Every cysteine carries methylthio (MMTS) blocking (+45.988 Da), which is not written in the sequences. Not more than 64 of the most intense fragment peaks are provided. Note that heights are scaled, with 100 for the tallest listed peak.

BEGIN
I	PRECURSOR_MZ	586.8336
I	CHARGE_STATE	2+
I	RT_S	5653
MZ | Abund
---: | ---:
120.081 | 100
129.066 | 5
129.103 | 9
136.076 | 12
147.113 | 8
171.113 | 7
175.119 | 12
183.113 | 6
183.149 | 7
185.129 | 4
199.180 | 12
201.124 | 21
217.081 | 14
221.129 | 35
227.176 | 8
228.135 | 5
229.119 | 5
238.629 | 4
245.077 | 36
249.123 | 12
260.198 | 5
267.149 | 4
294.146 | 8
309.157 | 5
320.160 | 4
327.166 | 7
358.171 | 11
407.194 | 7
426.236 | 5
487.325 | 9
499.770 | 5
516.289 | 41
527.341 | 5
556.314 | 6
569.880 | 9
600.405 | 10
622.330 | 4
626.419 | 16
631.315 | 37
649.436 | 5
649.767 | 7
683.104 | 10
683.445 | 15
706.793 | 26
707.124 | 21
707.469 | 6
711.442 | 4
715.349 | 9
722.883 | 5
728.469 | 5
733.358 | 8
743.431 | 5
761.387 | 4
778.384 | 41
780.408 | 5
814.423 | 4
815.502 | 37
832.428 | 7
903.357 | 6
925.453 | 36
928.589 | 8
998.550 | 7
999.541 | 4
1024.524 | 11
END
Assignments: y1 +K 147.11; y2 +L 260.20; y5 +GGL 487.33; y6 +L 600.41; y7 +Q 728.47; y8 +S 815.50; y9 +I 928.59; b2 +DE 245.08; y1-H2O 129.10; y7-NH3 711.44; a2 217.08
Peptide candidates:
  DEISQLGGLLK (confidence 0.99)
Molecular formula: C51H89N13O18
Calculated monoisotopic mass: 1171.6449 Da
Cleavages seen: 7 of 10
Source protein: Golgin subfamily A member 4 (Golga4, Q5U4E6)
Protein positions: 802-812
Order not shown by the fragments: D1-E2, G7-L9

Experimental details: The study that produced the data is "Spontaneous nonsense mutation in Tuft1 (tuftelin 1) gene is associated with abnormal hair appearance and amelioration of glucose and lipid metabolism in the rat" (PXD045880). The origin of the sample is Rattus norvegicus. Conditions of this sample: strain: BXH6 recombinant inbred; material: liver; genotype: wild type. enzyme=trypsin. MS/MS on Orbitrap Exploris 480, fragmentation by HCD.